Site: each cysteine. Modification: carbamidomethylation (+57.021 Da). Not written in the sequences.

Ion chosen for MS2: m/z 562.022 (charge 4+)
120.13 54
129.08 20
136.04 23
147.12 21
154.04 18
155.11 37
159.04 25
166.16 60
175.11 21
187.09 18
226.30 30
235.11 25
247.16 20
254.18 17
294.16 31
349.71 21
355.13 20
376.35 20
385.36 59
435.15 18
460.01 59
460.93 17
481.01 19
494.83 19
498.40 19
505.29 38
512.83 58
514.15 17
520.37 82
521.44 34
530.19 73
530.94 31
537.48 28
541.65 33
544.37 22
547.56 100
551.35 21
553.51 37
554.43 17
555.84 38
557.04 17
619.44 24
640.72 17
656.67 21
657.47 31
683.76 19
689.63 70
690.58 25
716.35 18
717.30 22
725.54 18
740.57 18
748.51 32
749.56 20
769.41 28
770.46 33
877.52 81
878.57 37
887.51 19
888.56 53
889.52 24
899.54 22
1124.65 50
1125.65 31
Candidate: VPNDSHFAPGVPQEIHESER - 0.99
PTMs: none
Elemental formula: C97H145N29O33
Share of listed intensity explained: 25%
Bond coverage: 8 of 19
Observed mass: 2244.059 Da
Labelled peaks:
| m/z | ion |
|---|---|
| 520.37 | y4 |
| 689.63 | y12(2+) |
| 460.01 | y12(3+) |
| 120.13 | immonium F |
| 1124.65 | y9 |
| 521.44 | y4 isotope |
| 770.46 | y6 |
| 657.47 | y5 |
| 1125.65 | y9 isotope |
| 899.54 | y7 |
| 175.11 | y1 |
| 683.76 | y18(3+) |

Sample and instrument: Sample source (organism): Toxoplasma gondii. Proteins were cut into peptides with trypsin. Acquisition was done on Orbitrap Eclipse. Fragment masses are of low resolution, good to about 0.5 m/z.